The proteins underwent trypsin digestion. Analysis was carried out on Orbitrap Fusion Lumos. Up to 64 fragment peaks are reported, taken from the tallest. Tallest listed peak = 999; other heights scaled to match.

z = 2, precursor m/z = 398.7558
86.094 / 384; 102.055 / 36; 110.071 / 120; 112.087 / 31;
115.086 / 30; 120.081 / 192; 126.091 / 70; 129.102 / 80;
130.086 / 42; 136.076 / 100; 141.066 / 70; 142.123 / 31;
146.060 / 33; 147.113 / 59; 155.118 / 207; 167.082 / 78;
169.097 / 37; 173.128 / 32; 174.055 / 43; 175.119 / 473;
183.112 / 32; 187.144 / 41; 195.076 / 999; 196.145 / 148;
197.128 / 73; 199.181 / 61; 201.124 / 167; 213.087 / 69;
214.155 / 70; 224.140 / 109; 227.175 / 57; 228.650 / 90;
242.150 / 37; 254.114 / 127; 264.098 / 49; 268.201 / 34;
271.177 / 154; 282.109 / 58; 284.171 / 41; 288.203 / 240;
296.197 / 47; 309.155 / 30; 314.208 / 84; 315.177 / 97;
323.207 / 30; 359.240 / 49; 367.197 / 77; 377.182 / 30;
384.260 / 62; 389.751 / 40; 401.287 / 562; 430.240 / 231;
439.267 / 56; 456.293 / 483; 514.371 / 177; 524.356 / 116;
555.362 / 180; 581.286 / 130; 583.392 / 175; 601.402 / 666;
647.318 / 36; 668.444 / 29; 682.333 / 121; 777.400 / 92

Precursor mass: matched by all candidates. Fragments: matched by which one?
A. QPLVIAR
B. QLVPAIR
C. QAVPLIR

Answer: B
How many b and y ions match? 3 for A, 8 for B and 4 for C.

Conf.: 99%
Assigned peaks: y1 (175.119), y2 (288.203), y3 (359.240), y4 (456.293), y4²⁺ (228.650), y5 (555.362), y6 (668.444), b2 (242.150), y2-NH3 (271.177), y4-NH3 (439.267), b2-H2O (224.140), b3-H2O (323.207), a2 (214.155), precursor-H2O²⁺ (389.751), imm. R-NH3 (112.087)